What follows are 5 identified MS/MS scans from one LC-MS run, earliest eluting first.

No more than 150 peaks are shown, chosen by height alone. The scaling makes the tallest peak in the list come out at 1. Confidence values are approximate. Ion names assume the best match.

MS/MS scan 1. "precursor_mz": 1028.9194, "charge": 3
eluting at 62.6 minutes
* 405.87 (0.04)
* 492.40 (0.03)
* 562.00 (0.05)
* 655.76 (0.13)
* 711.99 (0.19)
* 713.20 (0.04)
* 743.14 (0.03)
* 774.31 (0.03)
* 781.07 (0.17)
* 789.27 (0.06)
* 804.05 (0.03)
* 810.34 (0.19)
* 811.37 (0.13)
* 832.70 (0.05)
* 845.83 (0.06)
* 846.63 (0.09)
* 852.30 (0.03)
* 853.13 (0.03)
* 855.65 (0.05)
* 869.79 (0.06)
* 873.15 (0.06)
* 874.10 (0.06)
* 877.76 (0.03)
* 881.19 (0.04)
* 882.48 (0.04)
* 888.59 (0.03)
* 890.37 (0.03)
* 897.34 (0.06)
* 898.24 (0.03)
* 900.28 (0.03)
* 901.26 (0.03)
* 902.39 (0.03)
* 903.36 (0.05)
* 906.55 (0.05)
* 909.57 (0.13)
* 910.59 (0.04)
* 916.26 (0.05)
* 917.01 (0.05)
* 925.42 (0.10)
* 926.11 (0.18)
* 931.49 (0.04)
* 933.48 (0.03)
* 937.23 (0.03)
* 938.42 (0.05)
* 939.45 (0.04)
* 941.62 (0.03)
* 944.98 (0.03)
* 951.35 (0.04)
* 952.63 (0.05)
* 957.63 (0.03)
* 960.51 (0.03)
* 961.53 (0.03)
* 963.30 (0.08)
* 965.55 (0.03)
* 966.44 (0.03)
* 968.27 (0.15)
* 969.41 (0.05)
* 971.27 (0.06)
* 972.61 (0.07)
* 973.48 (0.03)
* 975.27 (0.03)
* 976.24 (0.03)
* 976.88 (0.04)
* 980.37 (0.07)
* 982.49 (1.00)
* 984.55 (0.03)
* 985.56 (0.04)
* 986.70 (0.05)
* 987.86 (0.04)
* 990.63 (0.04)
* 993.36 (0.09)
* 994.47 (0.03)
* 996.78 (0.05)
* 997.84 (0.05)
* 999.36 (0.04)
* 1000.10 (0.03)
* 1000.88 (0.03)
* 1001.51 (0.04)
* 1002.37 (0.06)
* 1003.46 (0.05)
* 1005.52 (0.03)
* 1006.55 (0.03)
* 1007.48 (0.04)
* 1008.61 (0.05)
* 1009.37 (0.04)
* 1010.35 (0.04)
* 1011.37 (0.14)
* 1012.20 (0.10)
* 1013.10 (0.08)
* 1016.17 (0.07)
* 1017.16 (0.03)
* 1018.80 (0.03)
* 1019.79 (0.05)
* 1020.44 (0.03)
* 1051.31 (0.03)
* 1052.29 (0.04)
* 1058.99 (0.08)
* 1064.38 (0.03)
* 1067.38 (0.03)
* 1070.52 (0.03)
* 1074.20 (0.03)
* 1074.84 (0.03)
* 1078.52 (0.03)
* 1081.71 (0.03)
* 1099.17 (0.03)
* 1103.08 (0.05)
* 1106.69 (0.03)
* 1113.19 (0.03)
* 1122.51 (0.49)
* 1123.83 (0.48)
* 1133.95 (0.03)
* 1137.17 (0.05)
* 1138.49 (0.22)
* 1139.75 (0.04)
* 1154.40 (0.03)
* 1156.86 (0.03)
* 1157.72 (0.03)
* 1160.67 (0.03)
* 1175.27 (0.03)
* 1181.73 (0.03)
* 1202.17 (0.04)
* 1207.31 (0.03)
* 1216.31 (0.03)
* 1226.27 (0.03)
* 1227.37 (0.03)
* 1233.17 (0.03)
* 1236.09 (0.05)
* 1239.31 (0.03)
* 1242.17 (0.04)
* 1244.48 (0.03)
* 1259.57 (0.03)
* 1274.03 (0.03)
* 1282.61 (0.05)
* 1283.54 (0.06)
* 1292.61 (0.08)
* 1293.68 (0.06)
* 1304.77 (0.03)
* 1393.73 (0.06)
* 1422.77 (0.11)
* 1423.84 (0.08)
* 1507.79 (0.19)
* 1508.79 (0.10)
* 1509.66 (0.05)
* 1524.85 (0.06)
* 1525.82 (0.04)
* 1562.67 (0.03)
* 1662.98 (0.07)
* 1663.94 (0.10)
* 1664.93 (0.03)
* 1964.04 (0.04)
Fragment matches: y8 (810.34) | y10 (938.42) | y12 (1122.51) | y15 (1393.73) | y18 (1662.98) | b10 (1181.73) | b12++ (655.76) | b13 (1422.77) | b13++ (711.99) | b16++ (846.63) | b18++ (925.42) | b19++ (982.49) | b23++ (1138.49) | y8 M+1 (811.37) | y10 M+1 (939.45) | b13 M+1 (1423.84)
Top hit: [+229.1629]-RPASTAGLPTAGLPTATGLPSGAPPGVATIR
Confidence: 90%
Other possibilities: none found
Elemental formula: C133[13C]4H231N38[15N]O41 | Calculated mass: 3083.7294 Da | Protein: Protein MTSS 2 (MTSS2, Q765P7) | Order taken from the database: R1-T10, A11-G12, P14-A16, T17-G18, P20-S21, G22-A23, P24-R31

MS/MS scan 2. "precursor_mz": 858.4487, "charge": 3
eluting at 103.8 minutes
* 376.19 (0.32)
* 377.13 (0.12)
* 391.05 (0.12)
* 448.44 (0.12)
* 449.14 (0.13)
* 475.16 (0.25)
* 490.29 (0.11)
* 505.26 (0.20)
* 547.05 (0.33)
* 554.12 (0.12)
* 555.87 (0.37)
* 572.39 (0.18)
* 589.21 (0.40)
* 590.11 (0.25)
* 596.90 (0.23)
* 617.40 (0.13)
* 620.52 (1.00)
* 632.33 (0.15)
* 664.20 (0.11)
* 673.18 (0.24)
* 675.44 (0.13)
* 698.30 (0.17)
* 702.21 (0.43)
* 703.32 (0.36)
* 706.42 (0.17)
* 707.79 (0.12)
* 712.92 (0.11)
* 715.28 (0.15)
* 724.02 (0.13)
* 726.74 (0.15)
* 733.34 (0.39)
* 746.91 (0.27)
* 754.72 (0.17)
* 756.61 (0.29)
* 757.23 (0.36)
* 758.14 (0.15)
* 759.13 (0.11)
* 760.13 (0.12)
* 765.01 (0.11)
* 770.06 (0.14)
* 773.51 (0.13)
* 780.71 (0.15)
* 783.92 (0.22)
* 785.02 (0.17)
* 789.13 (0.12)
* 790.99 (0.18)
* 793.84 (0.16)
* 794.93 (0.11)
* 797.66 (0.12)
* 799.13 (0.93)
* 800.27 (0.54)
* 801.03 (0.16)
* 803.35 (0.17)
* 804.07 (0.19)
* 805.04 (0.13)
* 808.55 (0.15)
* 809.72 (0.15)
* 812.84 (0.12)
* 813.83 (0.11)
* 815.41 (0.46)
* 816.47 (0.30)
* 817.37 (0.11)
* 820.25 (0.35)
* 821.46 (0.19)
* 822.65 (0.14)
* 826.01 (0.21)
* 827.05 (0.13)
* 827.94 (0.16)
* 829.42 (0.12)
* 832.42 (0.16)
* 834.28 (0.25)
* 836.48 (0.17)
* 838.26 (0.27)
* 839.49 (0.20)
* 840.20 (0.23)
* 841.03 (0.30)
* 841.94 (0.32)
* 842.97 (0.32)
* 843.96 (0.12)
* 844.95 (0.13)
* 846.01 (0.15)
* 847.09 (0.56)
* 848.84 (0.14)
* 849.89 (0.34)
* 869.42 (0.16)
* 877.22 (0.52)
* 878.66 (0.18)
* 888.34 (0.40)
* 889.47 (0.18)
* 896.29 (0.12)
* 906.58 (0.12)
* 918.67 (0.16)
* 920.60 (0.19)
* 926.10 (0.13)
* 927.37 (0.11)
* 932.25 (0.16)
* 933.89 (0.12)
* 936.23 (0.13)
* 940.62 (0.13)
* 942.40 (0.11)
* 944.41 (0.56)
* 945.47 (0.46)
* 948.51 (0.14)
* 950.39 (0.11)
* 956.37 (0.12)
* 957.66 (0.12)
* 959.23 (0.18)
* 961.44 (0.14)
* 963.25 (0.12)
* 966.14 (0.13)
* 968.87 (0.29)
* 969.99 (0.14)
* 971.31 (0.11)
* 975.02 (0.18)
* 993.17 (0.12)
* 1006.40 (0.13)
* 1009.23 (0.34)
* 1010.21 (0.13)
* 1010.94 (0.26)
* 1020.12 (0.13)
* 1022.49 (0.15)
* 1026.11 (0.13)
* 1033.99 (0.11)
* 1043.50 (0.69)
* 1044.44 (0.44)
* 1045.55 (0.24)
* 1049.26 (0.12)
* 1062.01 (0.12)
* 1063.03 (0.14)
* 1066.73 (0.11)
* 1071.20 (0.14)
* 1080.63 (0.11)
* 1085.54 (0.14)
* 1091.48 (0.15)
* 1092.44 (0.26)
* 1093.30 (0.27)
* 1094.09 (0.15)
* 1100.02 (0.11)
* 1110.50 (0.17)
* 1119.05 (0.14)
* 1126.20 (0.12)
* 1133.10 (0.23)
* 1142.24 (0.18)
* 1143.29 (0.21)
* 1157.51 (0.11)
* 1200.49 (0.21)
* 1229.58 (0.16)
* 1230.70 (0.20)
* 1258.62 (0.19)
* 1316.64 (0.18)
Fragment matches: y3 (475.16) | y4 (589.21) | y5 (702.21) | y6 (815.41) | y7 (944.41) | y8 (1043.50) | y10 (1229.58) | y11 (1316.64) | y15++ (888.34) | b6 (896.29) | b8 (1110.50) | b16++ (993.17) | b8-H2O (1092.44) | y7-NH3 or b15-H2O++ (927.37) | y6 M+1 (816.47) | y8 M+1 (1044.44)
Top hit: [+229.1629]-YGFSDPLTFSSVVELINHYR
Confidence: 99%
Other possibilities: none found
Elemental formula: C117[13C]4H178N27[15N]O34 | Calculated mass: 2572.3165 Da | Protein: Phosphatidylinositol 3-kinase regulatory subunit alpha (PIK3R1, P27986) | Order taken from the database: Y1-D5, L7-T8, S11-V12, H18-R20

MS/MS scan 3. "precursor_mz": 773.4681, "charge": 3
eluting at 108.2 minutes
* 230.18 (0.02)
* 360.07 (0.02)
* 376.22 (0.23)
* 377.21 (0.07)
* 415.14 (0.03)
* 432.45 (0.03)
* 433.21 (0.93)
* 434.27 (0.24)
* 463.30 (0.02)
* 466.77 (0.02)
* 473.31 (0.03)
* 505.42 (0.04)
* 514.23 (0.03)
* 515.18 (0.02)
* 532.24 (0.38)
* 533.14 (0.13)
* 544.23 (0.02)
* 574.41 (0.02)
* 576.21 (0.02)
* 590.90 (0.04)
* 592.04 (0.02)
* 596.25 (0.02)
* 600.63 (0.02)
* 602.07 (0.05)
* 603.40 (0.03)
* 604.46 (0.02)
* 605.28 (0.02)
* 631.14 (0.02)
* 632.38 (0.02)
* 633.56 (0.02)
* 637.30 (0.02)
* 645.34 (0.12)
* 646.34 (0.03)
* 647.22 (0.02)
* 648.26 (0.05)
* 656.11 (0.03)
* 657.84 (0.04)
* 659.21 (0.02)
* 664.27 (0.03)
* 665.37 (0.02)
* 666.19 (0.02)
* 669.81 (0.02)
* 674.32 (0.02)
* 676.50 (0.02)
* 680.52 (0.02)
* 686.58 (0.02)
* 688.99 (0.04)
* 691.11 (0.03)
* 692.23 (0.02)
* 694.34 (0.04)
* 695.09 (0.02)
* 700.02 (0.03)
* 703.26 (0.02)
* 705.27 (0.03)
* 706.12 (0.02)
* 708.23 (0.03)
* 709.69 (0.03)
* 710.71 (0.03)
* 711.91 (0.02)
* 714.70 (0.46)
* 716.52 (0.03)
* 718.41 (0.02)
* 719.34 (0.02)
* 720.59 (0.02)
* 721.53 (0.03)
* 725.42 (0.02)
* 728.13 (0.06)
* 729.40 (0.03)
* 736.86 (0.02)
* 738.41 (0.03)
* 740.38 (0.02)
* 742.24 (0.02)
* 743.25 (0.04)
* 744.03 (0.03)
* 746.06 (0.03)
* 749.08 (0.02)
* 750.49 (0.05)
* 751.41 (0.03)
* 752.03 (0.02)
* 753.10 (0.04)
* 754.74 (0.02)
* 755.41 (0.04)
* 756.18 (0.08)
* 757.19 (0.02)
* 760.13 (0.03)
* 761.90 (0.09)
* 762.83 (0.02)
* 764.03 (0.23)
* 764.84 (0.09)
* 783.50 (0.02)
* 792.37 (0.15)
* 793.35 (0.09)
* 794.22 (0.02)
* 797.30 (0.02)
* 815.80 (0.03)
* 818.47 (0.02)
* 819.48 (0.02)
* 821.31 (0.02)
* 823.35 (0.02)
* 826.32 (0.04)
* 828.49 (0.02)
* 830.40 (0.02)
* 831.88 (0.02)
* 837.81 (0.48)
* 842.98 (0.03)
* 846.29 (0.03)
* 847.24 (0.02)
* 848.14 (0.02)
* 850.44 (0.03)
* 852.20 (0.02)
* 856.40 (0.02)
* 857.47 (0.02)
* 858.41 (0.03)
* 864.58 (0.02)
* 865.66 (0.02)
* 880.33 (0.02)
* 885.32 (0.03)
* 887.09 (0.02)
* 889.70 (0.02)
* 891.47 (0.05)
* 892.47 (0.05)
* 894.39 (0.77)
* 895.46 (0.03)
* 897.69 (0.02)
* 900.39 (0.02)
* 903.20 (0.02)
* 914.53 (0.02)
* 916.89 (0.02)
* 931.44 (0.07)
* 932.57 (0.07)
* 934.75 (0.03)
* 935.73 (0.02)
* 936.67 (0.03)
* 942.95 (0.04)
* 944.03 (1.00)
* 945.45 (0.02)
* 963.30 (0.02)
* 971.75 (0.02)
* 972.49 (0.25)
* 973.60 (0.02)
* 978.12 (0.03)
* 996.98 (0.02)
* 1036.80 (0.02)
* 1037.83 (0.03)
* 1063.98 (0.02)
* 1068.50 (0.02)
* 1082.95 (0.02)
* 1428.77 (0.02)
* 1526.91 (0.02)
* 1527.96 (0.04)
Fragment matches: y1 (376.22) | y2 (433.21) | y3 (532.24) | y4 (645.34) | y5 (792.37) | y6 (891.47) | y11++ (694.34) | b6 (818.47) | b7 (931.44) | b12++ (714.70) | b13 (1526.91) | b13++ (764.03) | b14++ (837.81) | b15++ (894.39) | b16++ (944.03) | b17++ (972.49) | y2-H2O (415.14) | y3-H2O (514.23) | b4-H2O (596.25) | a3 (473.31) | y1 M+1 (377.21) | y2 M+1 (434.27) | y3 M+1 (533.14) | y4 M+1 (646.34) | y5 M+1 (793.35)
Top hit: [+229.1629]-TGLLGFIGPDNLVFIVGK[+229.1629]
Confidence: 90%
Other possibilities: none found
Elemental formula: C105[13C]8H182N22[15N]2O27 | Calculated mass: 2317.3815 Da | Protein: Disco-interacting protein 2 homolog A (DIP2A, Q14689) | Order taken from the database: T1-F6, G8-L12

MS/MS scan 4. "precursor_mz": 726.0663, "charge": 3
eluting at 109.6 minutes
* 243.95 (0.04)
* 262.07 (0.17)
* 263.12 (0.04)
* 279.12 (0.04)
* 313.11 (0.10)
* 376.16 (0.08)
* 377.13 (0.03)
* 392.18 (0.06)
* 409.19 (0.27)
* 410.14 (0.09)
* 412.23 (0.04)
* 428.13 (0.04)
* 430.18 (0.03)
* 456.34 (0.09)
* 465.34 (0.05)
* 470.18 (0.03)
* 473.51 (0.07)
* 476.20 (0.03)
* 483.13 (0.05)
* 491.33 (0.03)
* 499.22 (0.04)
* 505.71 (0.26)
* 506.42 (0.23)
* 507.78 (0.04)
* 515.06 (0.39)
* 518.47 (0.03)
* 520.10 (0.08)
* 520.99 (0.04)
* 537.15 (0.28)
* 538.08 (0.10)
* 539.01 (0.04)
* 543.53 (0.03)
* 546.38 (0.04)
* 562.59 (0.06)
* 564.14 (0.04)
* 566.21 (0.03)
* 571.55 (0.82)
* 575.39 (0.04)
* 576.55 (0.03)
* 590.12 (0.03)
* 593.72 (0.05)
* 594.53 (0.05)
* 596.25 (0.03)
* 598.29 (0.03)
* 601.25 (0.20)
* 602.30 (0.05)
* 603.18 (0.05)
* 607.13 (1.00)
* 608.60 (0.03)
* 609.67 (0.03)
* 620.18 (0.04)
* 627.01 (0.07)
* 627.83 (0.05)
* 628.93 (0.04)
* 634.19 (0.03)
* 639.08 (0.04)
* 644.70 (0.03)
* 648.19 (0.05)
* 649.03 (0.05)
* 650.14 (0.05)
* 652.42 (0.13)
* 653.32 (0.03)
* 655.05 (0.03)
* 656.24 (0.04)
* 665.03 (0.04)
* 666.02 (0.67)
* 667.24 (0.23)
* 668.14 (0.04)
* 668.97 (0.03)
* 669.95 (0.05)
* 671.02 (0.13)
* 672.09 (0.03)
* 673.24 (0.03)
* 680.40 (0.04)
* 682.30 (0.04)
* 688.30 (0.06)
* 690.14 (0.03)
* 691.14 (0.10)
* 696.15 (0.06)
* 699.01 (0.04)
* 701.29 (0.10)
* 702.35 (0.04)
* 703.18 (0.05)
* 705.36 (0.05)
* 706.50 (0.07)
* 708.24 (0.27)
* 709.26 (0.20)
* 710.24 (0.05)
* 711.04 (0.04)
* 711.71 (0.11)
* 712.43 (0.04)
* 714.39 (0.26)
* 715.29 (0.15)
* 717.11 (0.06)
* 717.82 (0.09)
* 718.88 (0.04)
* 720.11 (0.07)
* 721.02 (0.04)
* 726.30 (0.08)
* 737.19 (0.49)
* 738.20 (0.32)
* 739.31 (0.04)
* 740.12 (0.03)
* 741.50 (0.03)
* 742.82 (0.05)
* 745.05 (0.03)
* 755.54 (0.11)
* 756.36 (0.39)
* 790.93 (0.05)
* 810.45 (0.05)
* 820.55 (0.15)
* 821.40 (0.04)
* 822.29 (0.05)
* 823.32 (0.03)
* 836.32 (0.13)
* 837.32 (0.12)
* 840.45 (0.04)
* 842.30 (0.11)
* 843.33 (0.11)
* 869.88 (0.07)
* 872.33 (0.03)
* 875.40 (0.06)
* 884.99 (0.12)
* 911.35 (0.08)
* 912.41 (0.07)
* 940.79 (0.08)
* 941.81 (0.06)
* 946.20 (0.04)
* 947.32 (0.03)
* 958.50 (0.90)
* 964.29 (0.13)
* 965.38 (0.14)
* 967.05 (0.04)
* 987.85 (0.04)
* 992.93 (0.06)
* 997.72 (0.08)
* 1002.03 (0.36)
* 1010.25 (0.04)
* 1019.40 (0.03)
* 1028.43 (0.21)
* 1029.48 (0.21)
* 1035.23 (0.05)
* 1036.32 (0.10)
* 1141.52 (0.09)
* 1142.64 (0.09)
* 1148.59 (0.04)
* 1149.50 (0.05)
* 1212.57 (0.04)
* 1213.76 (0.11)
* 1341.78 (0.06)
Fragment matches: y2 (262.07) | y3 (409.19) | y4 (537.15) | y5 (666.02) | y6 (737.19) | y7 (836.32) | y8 (964.29) | y10 (1148.59) | b3 (601.25) | b4 (714.39) | b5 (842.30) | b7 (1028.43) | b8 (1141.52) | b8++ (571.55) | b9 (1212.57) | b9++ (607.13) | b10++ (671.02) | b12++ (756.36) | b13++ (820.55) | b15++ (958.50) | b16++ (1002.03) | y4-NH3 (520.10) | y3 M+1 (410.14) | y4-NH3 M+1 (520.99) | y4 M+1 (538.08) | b3 M+1 (602.30) | b4 M+1 (715.29)
Top hit: [+229.1629]-EELIQSVLAQVAEQFSR
Confidence: 99%
Other possibilities: none found
Elemental formula: C93[13C]4H159N24[15N]O31 | Calculated mass: 2175.1738 Da | Protein: High affinity cGMP-specific 3',5'-cyclic phosphodiesterase 9A (PDE9A, O76083) | Order taken from the database: E1-L3, S6-V7

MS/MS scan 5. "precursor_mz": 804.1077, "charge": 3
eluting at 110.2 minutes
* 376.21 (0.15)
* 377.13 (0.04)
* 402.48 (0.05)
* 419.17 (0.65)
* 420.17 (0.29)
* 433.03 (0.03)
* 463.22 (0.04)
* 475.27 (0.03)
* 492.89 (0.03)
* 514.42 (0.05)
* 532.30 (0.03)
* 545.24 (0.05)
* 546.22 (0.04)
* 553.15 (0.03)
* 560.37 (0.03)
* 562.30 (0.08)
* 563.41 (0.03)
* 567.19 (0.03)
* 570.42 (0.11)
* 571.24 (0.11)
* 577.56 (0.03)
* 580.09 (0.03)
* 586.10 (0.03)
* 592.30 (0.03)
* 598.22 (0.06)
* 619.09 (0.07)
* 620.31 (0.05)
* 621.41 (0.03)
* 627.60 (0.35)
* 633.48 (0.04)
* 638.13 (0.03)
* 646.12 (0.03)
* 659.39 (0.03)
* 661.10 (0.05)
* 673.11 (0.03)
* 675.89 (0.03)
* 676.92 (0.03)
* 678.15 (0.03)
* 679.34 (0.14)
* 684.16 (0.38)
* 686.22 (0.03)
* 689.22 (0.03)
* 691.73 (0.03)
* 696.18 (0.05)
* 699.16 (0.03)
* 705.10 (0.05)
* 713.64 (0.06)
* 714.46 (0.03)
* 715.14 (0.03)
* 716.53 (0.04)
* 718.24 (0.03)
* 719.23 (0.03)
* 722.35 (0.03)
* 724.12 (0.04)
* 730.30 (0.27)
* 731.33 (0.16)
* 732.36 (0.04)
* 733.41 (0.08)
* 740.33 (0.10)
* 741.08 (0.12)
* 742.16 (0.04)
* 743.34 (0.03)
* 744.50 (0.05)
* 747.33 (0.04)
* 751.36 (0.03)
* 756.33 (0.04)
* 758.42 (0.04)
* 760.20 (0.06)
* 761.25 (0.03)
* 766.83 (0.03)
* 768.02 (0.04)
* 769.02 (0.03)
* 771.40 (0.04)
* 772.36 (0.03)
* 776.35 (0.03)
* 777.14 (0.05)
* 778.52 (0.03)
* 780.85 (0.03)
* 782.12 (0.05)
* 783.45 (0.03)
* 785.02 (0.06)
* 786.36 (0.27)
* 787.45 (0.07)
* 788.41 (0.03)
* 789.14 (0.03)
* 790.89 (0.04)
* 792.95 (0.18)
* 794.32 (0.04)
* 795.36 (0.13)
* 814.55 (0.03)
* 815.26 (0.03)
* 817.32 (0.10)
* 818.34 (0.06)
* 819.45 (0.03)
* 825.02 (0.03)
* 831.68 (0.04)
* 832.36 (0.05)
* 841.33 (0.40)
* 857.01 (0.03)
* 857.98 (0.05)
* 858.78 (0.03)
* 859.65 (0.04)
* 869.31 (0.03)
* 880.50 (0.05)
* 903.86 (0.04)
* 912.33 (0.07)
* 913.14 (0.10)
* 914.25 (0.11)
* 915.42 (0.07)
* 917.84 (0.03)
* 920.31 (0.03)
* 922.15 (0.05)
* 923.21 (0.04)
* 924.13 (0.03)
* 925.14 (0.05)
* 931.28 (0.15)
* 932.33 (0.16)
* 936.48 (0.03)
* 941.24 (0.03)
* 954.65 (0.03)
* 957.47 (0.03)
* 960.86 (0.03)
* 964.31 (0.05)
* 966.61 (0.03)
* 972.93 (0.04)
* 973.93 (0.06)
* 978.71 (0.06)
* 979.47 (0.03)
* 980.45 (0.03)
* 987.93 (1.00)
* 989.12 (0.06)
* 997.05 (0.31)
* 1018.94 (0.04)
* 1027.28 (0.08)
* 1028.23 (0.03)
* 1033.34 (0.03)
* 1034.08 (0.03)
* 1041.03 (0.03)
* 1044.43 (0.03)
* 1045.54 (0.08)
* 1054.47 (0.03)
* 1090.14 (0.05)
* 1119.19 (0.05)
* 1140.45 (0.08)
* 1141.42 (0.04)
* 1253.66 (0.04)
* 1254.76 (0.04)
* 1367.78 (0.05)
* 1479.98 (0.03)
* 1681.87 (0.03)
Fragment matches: y3 (419.17) | y4 (532.30) | y6 (730.30) | y7 (817.32) | y9 (1044.43) | b4++ (376.21) | b6 (1027.28) | b7 (1140.45) | b9++ (684.16) | b10++ (740.33) | b12++ (841.33) | y10-H2O++ (570.42) | b15-H2O++ (987.93) | y6 M+1 (731.33) | y7 M+1 (818.34) | b6 M+1 (1028.23) | b7 M+1 (1141.42)
Top hit: [+229.1629]-MFENEFLLLLNSPTIPFR
Confidence: 99%
Other possibilities: none found
Elemental formula: C111[13C]4H177N24[15N]O29S | Calculated mass: 2409.2969 Da | Protein: Active breakpoint cluster region-related protein (ABR, Q12979) | Order taken from the database: M1-N4, E5-F6, P13-T14, P16-R18

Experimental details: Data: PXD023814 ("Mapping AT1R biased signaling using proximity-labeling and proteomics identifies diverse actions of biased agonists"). The sample was obtained from Homo sapiens. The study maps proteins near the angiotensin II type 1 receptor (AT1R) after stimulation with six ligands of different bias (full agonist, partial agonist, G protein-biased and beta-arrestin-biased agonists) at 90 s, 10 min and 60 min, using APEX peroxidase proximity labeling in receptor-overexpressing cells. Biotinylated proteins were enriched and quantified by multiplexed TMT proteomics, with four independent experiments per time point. Conditions of this sample: material: cells (streptavidin-enriched proximity-labeled proteins); genotype: doxycycline-inducible AT1R-APEX overexpression; extract: biotin-streptavidin enrichment; method: TMT multiplexed labeling, Orbitrap. Protease for the digest: trypsin. Frag. method: CID. Fragment masses are of low resolution, good to about 0.5 m/z.